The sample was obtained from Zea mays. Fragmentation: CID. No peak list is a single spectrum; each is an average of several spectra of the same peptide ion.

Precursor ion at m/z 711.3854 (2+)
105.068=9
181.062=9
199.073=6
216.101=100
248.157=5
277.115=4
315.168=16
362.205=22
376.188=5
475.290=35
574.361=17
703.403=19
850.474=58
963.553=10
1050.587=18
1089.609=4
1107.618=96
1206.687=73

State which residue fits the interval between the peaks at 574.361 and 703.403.
The difference is 129.042, which corresponds to glutamate (E), residue mass 129.043.

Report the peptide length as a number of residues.
Length: 13 residues.

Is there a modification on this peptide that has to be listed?
Negative.

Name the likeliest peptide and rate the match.
- SQVGSIFEVLNTK: high, 99%

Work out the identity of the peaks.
{"199.073": "b2-NH3", "216.101": "b2", "248.157": "y2", "277.115": "int(FE)", "315.168": "b3", "362.205": "y3", "376.188": "int(FEV)", "475.290": "y4", "574.361": "y5", "703.403": "y6", "850.474": "y7", "963.553": "y8", "1050.587": "y9", "1089.609": "y10-H2O", "1107.618": "y10", "1206.687": "y11"}

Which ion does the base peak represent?
The ion b2 gives the peak at m/z 216.101; it corresponds to the first 2 residues (SQ), charge 1+.

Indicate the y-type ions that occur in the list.
y2, y3, y4, y5, y6, y7, y8, y9, y10 and y11.